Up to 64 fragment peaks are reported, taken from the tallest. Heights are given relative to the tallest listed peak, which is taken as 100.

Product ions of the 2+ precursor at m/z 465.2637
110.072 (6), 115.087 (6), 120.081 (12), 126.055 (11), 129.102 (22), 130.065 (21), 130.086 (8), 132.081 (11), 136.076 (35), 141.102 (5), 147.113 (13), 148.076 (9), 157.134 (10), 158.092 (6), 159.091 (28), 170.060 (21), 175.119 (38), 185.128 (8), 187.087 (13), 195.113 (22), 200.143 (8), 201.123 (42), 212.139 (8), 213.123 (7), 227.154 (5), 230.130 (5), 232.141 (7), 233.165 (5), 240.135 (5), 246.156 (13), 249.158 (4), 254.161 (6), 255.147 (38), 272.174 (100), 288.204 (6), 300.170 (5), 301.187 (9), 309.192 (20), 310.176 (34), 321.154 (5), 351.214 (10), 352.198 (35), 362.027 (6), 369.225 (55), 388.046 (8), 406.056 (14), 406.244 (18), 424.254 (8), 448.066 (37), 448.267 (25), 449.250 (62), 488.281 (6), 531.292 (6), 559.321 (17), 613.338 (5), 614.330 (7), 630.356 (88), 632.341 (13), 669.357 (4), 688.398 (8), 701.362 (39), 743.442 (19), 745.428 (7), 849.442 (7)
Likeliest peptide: WIAAIEAR
Posterior probability: 50%
Lower-ranked matches: WIAALEAR (prob. 50%)
What each peak is, taking the likeliest candidate:
m/z 158.092: y1-NH3
m/z 159.091: Imm-W
m/z 175.119: y1
m/z 246.156: y2
m/z 272.174: a2
m/z 300.170: b2
m/z 488.281: y4
m/z 559.321: y5
m/z 630.356: y6
m/z 743.442: y7

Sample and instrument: Enzyme: trypsin. Note that fragments of known charge are reported as if singly charged.